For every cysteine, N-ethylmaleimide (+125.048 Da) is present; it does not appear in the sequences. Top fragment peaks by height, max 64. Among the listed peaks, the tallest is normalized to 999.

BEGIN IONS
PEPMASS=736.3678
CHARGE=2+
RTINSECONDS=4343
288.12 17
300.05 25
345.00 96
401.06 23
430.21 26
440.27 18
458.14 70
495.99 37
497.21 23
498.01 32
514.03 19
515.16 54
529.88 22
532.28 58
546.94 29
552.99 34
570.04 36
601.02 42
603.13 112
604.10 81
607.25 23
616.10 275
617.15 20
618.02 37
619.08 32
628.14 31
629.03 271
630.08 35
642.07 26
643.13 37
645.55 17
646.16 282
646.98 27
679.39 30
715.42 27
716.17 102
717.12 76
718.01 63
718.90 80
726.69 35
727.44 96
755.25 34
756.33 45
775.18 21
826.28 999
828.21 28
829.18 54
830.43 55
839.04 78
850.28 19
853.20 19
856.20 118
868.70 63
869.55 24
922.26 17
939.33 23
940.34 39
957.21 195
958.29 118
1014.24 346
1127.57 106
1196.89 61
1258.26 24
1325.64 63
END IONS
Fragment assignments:
616.10 y5
826.28 y7
957.21 y8
1014.24 y9
1127.57 y10
345.00 b3
458.14 b4
515.16 b5
646.16 b6
856.20 b8
1325.64 b12
939.33 y8-H2O
940.34 y8-NH3
498.01 b5-NH3
628.14 b6-H2O
629.03 b6-NH3
430.21 a4
727.44 precursor-H2O++
617.15 y5 iso1
630.08 b6-NH3 iso1
646.98 b6 iso1
958.29 y8 iso1
Proposed sequence: VNMLGMPLPNEEK
Match probability: 0.99
Modifications: none
Elemental formula: C63H106N16O20S2
Monoisotopic mass: 1470.7211 Da
Mass error: -0.0 ppm
Intensity explained: 66%
Bonds covered: 6 of 12
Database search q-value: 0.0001
Measured neutral mass: 1470.721 Da
Order not fixed by the main ion series: V1-M3, P7-L8, P9-E12

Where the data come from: The protein sample was treated with trypsin for digestion. Acquisition details: instrument Orbitrap Fusion Lumos, fragmentation CID. Expect fragment mass errors of up to 0.5 m/z.